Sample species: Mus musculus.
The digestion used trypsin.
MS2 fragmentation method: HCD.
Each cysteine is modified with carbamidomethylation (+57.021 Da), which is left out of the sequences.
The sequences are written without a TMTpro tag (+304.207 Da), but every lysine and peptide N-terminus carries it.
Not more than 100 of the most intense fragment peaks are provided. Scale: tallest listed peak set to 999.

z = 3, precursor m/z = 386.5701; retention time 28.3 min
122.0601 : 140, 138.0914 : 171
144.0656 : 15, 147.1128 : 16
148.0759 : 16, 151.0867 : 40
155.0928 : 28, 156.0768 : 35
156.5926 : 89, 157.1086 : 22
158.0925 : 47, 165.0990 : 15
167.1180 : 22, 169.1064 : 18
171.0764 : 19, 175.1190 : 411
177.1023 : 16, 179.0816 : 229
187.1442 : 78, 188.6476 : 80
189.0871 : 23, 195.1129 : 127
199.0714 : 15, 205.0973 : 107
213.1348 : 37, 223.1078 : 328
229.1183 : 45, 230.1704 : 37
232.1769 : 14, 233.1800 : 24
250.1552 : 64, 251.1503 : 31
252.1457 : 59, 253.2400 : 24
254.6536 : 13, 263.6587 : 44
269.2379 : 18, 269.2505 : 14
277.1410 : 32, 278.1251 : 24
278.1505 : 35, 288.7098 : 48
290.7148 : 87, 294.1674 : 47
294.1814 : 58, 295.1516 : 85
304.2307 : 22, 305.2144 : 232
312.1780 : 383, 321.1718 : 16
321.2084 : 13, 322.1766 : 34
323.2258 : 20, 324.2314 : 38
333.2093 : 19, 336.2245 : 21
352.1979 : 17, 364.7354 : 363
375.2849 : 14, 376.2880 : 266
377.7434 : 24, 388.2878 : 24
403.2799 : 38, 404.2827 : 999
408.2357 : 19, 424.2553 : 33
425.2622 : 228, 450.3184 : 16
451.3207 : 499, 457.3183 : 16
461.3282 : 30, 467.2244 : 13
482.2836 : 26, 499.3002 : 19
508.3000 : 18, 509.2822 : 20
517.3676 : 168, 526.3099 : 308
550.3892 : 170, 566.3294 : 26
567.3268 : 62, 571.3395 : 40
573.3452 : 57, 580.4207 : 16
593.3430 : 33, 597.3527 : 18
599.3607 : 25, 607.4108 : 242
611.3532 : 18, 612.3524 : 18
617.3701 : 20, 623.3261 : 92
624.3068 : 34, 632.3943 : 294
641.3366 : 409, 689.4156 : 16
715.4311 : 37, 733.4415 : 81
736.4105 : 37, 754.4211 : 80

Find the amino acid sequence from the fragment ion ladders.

The precursor at m/z 386.5701, charge 3+, has a neutral mass of 1156.688 Da.

y ions, from the C-terminus, starting at water plus a proton (19.018):
y1 175.1190: +156.1012 = R
y2 312.1780: +137.0590 = H
y3 425.2622: +113.0842 = L/I
y4 526.3099: +101.0477 = T
y5 641.3366: +115.0267 = D
y6 754.4211: +113.0845 = L/I
MH+ minus the last y ion: 403.27 = V with the terminal +304.21

b series from the N-terminal end, starting value H+ (1.007):
b1 404.2827: +403.2754 = V with the terminal +304.21
b2 517.3676: +113.0849 = L/I
b3 632.3943: +115.0267 = D
b4 733.4415: +101.0472 = T
The last b ion falls 406.24 short of MH+ minus water, which corresponds to an unread stretch

It matches VIDTLHR, which is 1156.689 Da by calculation. Note that the steps do not separate L from I.

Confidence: near certain
Assigned peaks:
175.1190	y_1+
312.1780	y_2+
156.5926	y_2++
425.2622	y_3+
213.1348	y_3++
526.3099	y_4+
263.6587	y_4++
641.3366	y_5+
321.1718	y_5++
754.4211	y_6+
252.1457	y_6+++
404.2827	b_1+
517.3676	b_2+
632.3943	b_3+
733.4415	b_4+
157.1086	y_1-H2O+
158.0925	y_1-NH3+
294.1674	y_2-H2O+
295.1516	y_2-NH3+
408.2357	y_3-NH3+
508.3000	y_4-H2O+
509.2822	y_4-NH3+
254.6536	y_4-H2O++
623.3261	y_5-H2O+
624.3068	y_5-NH3+
736.4105	y_6-H2O+
715.4311	b_4-H2O+
376.2880	a_1+
229.1183	internal-ID
251.1503	internal-LH
352.1979	internal-TLH
467.2244	internal-DTLH
305.2144	cleaved tag